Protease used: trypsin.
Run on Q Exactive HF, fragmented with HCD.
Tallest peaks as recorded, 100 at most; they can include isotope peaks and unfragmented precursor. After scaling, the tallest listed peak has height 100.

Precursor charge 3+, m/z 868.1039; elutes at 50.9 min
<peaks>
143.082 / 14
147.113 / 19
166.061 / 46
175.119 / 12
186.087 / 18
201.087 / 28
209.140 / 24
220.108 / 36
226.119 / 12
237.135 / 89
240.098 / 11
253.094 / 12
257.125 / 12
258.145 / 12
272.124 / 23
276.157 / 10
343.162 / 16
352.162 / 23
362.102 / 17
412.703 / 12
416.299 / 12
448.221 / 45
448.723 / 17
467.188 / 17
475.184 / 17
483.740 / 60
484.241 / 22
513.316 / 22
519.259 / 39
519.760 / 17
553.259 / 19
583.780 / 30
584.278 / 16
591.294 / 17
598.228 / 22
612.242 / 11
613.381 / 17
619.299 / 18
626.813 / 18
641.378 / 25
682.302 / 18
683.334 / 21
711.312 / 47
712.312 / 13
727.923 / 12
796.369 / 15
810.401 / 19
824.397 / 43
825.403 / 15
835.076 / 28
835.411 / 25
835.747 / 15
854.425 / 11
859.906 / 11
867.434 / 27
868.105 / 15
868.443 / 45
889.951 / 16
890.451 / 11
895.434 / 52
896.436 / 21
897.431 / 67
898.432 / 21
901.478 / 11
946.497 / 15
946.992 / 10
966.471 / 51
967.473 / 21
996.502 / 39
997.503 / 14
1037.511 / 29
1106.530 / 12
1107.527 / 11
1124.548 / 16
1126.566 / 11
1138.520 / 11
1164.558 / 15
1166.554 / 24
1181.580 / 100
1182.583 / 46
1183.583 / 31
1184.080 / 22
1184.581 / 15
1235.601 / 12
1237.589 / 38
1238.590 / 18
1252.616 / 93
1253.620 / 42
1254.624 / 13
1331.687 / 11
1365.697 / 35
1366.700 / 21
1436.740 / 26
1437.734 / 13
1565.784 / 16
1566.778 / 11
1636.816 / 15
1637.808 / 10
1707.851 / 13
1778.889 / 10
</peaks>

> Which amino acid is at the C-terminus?
K = lysine.

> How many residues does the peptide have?
A total of 24 residues.

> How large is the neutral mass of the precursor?
The neutral mass is 2601.290 Da, from (m/z − 1.00728) × 3.

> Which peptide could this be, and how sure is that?
1. VHDDMLLAAAEALAGQVSKENYEK - 99%

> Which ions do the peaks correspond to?
- internal AA, 143.082
- y1, 147.113
- internal GQ, 186.087
- internal AE, 201.087
- a2, 209.140
- b2, 237.135
- internal HD, 253.094
- internal AGQ, 257.125
- y2-18, 258.145
- internal AAE, 272.124
- y2, 276.157
- internal AAAE, 343.162
- b3, 352.162
- internal DDM, 362.102
- b7^2, 412.703
- b8^2, 448.221
- b8^2 M+1, 448.723
- b4, 467.188
- internal DDML, 475.184
- b9^2, 483.740
- b9^2 M+1, 484.241
- b10^2, 519.259
- b10^2 M+1, 519.760
- y4, 553.259
- b11^2, 583.780
- b11^2 M+1, 584.278
- y10^2, 591.294
- b5, 598.228
- b12^2, 619.299
- y11^2, 626.813
- y5, 682.302
- b6, 711.312
- b6 M+1, 712.312
- y6, 810.401
- b7, 824.397
- b7 M+1, 825.403
- y23^3, 835.076
- y23^3 M+1, 835.411
- y23^3 M+2, 835.747
- y16^2, 854.425
- a8, 867.434
- precursor^3, 868.105
- precursor^3 M+1, 868.443
- y17^2, 889.951
- y17^2 M+1, 890.451
- b8, 895.434
- b8 M+1, 896.436
- y7, 897.431
- y7 M+1, 898.432
- y18^2, 946.497
- y18^2 M+1, 946.992
- b9, 966.471
- b9 M+1, 967.473
- y8, 996.502
- y8 M+1, 997.503
- b10, 1037.511
- y9, 1124.548
- y10-17, 1164.558
- b11, 1166.554
- y10, 1181.580
- y10 M+1, 1182.583
- y10 M+2, 1183.583
- y10 M+3, 1184.581
- y11-17, 1235.601
- b12, 1237.589
- b12 M+1, 1238.590
- y11, 1252.616
- y11 M+1, 1253.620
- y11 M+2, 1254.624
- y12, 1365.697
- y12 M+1, 1366.700
- y13, 1436.740
- y13 M+1, 1437.734
- y14, 1565.784
- y14 M+1, 1566.778
- y15, 1636.816
- y15 M+1, 1637.808
- y16, 1707.851
- y17, 1778.889